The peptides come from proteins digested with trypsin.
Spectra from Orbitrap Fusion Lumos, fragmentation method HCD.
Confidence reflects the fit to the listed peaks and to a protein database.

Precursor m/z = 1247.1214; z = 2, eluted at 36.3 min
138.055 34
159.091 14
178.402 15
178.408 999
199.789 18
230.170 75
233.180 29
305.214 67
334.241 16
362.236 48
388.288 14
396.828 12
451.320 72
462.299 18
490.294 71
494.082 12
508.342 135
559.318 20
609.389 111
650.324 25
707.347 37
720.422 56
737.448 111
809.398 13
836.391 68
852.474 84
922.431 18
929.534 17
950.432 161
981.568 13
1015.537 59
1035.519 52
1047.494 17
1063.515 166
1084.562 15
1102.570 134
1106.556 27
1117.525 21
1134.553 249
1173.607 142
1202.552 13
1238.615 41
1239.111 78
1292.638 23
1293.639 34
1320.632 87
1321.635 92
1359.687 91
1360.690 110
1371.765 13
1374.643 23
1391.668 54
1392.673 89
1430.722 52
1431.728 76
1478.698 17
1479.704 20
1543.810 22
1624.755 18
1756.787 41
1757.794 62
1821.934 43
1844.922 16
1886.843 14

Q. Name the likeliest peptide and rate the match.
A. [TMTpro]-GQC[Carbamidomethyl]GENLAWASYDQTGK[TMTpro] (very high, 99%)

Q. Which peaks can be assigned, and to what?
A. immonium W (159.091); cleaved tag (305.214); a1 (334.241); b1 (362.236); y1 (451.320); a2 (462.299); b2 (490.294); y2 (508.342); y3 (609.389); b3 (650.324); b4 (707.347); y4-17 (720.422); y4 (737.448); b5 (836.391); y5 (852.474); a6 (922.431); b6 (950.432); y6 (1015.537); a7 (1035.519); b7 (1063.515); y7-18 (1084.562); y7 (1102.570); a8 (1106.556); b8-17 (1117.525); b8 (1134.553); y8 (1173.607); parent-17(2+) (1238.615); parent-17(2+)+i (1239.111); a9 (1292.638); a9+i (1293.639); b9 (1320.632); b9+i (1321.635); y9 (1359.687); y9+i (1360.690); b10-17 (1374.643); b10 (1391.668); b10+i (1392.673); y10 (1430.722); y10+i (1431.728); b11 (1478.698); b11+i (1479.704); y11 (1543.810); b13 (1756.787); b13+i (1757.794)

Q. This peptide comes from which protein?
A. Golgi-associated plant pathogenesis-related protein 1 (GLIPR2, Q9H4G4), residues 61 to 77.

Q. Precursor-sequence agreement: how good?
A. Expected m/z 1247.1198; deviation +1.3 ppm.